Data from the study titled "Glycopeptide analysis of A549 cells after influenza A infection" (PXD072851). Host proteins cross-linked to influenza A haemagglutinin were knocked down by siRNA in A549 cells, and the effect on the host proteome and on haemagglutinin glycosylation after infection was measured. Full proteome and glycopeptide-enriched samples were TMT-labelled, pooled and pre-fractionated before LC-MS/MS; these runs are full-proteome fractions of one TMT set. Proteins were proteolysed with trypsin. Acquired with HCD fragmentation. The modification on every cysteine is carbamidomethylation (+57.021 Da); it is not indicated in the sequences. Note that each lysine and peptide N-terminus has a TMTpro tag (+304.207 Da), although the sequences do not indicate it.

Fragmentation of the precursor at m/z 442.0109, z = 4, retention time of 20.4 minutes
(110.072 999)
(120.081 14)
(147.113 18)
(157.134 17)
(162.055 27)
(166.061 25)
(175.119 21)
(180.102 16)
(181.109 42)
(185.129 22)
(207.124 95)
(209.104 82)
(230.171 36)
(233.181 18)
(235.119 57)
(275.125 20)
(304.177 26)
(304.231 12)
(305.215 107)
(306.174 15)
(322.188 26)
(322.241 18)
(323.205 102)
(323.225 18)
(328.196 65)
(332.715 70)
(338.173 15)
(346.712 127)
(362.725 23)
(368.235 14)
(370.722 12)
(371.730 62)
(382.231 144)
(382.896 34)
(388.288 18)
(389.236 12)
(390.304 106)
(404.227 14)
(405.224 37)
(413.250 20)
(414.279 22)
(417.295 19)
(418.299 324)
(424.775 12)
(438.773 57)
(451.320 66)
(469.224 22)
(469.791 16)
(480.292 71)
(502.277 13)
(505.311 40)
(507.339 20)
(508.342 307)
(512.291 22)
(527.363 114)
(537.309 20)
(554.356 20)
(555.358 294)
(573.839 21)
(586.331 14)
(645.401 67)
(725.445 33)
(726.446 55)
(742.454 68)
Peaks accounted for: 110.07 Imm-H, 418.30 b1, 508.34 y2, 555.36 b2, 382.23 b4²⁺, 346.71 b3²⁺, 527.36 a2, 305.22 whole tag, 390.30 a1, 323.21 y3²⁺, 207.12 internal PH-CO, 209.10 internal HA, 742.45 y4, 645.40 y3, 451.32 y1, 371.73 y4²⁺, 438.77 b5²⁺, 235.12 internal PH, 181.11 internal HA-CO, 505.31 y7-CH4SO²⁺, 322.19 internal HAL, 469.22 internal HALM(ox), 185.13 internal AL, 512.29 b6²⁺, 537.31 y7²⁺, 275.13 internal HH, 157.13 internal AL-CO, 404.23 y8³⁺
Possible identities: {"LHHALM(ox)PHGK": "99%"}
Precursor mass error: +1.7 ppm
Matched intensity: 79%
Cleavages seen: 9 of 9
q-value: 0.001
From protein: NADH dehydrogenase [ubiquinone] 1 alpha subcomplex subunit 9, mitochondrial (NDUFA9, Q16795)
Residues: 36-45
Protein's organism: Homo sapiens
Neutral mass: 1764.014 Da